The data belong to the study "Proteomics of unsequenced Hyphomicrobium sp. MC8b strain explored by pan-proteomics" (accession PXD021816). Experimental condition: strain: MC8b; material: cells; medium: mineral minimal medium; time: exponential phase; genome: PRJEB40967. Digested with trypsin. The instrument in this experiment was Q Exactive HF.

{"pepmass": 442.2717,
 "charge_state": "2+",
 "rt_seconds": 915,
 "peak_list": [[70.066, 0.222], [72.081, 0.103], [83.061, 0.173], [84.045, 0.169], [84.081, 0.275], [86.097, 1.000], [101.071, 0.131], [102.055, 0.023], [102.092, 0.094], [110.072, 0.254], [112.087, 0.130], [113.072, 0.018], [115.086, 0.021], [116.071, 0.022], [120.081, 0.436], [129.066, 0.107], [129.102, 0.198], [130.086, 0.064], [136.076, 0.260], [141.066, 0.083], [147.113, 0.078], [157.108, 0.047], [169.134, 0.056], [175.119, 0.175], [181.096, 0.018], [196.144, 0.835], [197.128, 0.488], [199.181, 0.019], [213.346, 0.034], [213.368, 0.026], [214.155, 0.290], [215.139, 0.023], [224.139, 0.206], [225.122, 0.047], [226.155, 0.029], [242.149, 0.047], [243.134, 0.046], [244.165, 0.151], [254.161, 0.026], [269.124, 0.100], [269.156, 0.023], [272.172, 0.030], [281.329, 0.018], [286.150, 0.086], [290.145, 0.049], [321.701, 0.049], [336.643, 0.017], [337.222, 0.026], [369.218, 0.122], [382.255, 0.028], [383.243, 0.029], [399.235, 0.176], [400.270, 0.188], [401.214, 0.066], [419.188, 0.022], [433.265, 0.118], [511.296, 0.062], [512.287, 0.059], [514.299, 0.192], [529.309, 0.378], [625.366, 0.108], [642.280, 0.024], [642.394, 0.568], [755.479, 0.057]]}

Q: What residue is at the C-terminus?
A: Lysine, K.

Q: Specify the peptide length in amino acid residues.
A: Peptide length = 7 residues.

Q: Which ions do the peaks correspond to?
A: y1 147.113 | y2 244.165 | y3 400.270 | y4 529.309 | y5 642.394 | y5++ 321.701 | y6 755.479 | b2 242.149 | b6++ 369.218 | y1-H2O 129.102 | y1-NH3 130.086 | y2-H2O 226.155 | y3-H2O 382.255 | y3-NH3 383.243 | y4-H2O 511.296 | y4-NH3 512.287 | y5-NH3 625.366 | b2-H2O 224.139 | b2-NH3 225.122 | b3-H2O 337.222 | a1 101.071 | a2 214.155 | parent-H2O++ 433.265 | LE-CO internal 215.139 | LE internal 243.134 | RP internal 254.161 | ER internal 286.150 | LER internal 399.235 | imm(P) 70.066 | imm(E-H2O) 84.045 | imm(K-NH3) 84.081 | imm(L/I) 86.097 | imm(E) 102.055 | imm(R-NH3) 112.087

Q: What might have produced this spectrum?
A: QLLERPK 0.99

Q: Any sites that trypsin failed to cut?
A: Zero.

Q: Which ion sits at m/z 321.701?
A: For m/z 321.701, the assignment is y5++: the last 5 residues (LERPK), charge 2+.

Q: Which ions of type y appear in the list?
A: y1, y2, y3, y4, y5 and y6.